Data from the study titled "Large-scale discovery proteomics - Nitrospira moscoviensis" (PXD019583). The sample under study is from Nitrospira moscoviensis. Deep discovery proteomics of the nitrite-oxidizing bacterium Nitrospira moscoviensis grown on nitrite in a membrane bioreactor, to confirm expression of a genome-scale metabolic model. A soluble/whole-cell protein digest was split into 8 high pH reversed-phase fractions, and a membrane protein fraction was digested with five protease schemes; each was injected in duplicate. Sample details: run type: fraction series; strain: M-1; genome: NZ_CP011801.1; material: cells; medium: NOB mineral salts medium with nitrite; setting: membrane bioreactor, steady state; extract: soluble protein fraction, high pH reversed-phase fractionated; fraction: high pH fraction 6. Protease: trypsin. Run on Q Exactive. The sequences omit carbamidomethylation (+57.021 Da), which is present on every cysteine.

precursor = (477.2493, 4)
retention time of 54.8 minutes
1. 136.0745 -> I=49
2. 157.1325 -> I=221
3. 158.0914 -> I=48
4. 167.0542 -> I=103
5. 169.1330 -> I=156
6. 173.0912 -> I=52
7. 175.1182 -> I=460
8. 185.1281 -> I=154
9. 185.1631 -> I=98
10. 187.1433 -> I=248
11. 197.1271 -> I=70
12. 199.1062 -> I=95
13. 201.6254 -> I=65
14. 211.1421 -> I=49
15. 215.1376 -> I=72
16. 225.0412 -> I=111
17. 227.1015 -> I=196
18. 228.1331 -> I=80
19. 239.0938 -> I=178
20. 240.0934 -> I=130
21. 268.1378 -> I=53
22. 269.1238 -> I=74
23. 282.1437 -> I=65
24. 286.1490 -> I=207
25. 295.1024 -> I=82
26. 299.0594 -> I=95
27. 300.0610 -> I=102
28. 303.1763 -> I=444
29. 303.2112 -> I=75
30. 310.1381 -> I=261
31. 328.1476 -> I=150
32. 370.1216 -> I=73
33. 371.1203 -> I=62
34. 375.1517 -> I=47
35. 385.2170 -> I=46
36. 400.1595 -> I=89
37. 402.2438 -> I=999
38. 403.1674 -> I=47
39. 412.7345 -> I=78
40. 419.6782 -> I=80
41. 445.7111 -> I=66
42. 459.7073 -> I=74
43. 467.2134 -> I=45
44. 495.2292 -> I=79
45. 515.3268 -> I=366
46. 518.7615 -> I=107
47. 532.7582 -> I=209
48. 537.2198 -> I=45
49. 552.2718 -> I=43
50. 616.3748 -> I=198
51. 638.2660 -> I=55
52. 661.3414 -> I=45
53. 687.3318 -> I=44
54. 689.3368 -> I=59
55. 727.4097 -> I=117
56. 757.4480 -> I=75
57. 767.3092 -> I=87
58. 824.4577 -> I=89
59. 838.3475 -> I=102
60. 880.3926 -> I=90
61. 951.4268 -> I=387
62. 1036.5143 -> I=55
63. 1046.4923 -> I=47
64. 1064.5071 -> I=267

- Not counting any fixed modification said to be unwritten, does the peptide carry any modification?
  None to report.

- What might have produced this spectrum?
  1) LAETHHFDLPETLVQR - 99%

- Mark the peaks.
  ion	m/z
a2	157.13
y1-NH3	158.09
y1	175.12
b2	185.13
internal-TL-CO	187.14
internal-TL-H2O	197.13
internal-PE-CO	199.11
y3^2	201.63
internal-LP	211.14
internal-TL	215.14
internal-PE	227.10
internal-VQ	228.13
y2-NH3	286.15
y2	303.18
internal-PET-H2O	310.14
internal-PET	328.15
y3-NH3	385.22
internal-HFD	400.16
y3	402.24
y7-H2O^2	412.73
b8-H2O^2	467.21
y4	515.33
b9^2	532.76
internal-HHFD	537.22
b5	552.27
y5	616.37
a6	661.34
b6	689.34
y6-H2O	727.41
y7-H2O	824.46
b8	951.43
a9	1036.51
b9-H2O	1046.49
b9	1064.51

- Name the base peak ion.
  The identity of the m/z 402.2438 peak is y3: the last 3 residues (VQR), charge 1+.